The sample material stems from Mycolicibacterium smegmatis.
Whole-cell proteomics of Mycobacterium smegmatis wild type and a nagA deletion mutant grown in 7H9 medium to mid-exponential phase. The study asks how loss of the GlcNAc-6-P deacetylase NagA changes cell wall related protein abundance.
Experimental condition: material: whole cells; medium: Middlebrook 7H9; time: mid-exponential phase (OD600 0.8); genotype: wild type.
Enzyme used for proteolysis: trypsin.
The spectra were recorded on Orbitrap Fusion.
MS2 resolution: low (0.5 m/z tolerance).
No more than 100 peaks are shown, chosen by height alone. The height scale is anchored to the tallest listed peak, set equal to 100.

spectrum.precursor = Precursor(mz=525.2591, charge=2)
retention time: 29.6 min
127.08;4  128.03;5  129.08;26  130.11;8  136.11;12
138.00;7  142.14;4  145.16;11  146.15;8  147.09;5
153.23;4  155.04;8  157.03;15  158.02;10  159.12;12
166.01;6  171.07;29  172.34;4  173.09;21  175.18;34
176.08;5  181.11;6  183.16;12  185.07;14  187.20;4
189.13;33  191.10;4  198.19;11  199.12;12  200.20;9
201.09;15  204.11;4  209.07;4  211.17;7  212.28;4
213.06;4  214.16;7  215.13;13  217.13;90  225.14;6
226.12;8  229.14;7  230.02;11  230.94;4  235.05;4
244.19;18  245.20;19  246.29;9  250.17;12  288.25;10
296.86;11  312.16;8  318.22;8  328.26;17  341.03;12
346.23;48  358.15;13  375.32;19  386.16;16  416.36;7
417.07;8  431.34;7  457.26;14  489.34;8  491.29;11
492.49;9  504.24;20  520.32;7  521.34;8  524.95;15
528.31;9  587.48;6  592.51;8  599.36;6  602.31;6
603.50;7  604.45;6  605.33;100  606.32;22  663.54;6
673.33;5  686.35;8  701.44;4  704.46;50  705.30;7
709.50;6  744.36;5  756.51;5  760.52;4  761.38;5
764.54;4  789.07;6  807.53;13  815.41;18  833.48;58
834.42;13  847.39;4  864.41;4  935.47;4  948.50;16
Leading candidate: TDEVTESLR, 99%
Molecular formula: C42H72N12O19
Calculated mass: 1048.5037 Da
Cleavages seen: 8 of 8
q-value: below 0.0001
Organism: Mycolicibacterium smegmatis
Matched peaks:
175.18 y1
288.25 y2
375.32 y3
504.24 y4
605.33 y5
704.46 y6
833.48 y7
948.50 y8
217.13 b2
346.23 b3
199.12 b2-H2O
328.26 b3-H2O
528.31 b5-H2O
744.36 b7-H2O
189.13 a2
318.22 a3
606.32 y5 iso1
705.30 y6 iso1
834.42 y7 iso1